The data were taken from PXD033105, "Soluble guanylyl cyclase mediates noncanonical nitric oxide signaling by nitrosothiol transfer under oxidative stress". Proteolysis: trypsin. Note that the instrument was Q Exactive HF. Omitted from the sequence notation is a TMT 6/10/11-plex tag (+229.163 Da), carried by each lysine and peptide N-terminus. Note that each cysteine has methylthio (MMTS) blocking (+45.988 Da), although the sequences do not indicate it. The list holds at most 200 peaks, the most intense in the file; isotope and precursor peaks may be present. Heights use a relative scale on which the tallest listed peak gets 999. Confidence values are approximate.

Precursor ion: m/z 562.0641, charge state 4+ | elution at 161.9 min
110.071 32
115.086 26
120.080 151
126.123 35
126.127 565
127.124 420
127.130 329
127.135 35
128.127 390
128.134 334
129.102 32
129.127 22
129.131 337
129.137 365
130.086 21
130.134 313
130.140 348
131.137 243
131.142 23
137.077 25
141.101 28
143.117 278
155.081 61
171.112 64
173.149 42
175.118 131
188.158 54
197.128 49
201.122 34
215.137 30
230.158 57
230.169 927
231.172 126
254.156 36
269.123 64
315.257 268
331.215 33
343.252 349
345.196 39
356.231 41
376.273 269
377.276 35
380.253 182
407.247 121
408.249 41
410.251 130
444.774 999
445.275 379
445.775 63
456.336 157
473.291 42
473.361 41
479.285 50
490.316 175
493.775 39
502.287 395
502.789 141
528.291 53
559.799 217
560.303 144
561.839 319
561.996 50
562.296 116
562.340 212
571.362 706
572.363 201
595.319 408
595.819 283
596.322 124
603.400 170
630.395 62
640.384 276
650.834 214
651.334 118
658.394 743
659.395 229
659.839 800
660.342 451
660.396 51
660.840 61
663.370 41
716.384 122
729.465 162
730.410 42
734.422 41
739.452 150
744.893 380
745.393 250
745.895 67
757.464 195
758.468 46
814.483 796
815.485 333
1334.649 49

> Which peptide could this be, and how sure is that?
ILDSVGIEADDERLNK
Confidence: 99%

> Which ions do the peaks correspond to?
y5++: 444.774
cleaved tag: 230.169
y9++: 659.839
b6: 814.483
b4: 658.394
b3: 571.362
reporter ion: 126.127
y9++ iso1: 660.342
reporter ion: 127.124
y8++: 595.319
y6++: 502.287
reporter ion: 128.127
y11++: 744.893
y5++ iso1: 445.275
reporter ion: 129.137
b1: 343.252
reporter ion: 130.140
reporter ion: 129.131
reporter ion: 128.134
b6 iso1: 815.485
reporter ion: 127.130
reporter ion: 130.134
y8++ iso1: 595.819
GI-CO internal: 143.117
b4-H2O: 640.384
y1: 376.273
a1: 315.257
y11++ iso1: 745.393
reporter ion: 131.137
b4 iso1: 659.395
y7++: 559.799
y9-H2O++: 650.834
b3 iso1: 572.363
b5: 757.464
y4++: 380.253
y2: 490.316
y3: 603.400
a5: 729.465
b2: 456.336
b5-H2O: 739.452
y7++ iso1: 560.303
y6++ iso1: 502.789
cleaved tag iso1: 231.172
y8++ iso2: 596.322
y10++: 716.384
y9-H2O++ iso1: 651.334
y11++ iso2: 745.895
GI internal: 171.112
y5++ iso2: 445.775
a4: 630.395
y9++ iso2: 660.840
b4 iso2: 660.396
b5 iso1: 758.468
y2-NH3: 473.291
y6-NH3++: 493.775
y1 iso1: 377.276
reporter ion: 127.135
reporter ion: 126.123
reporter ion: 131.142
reporter ion: 129.127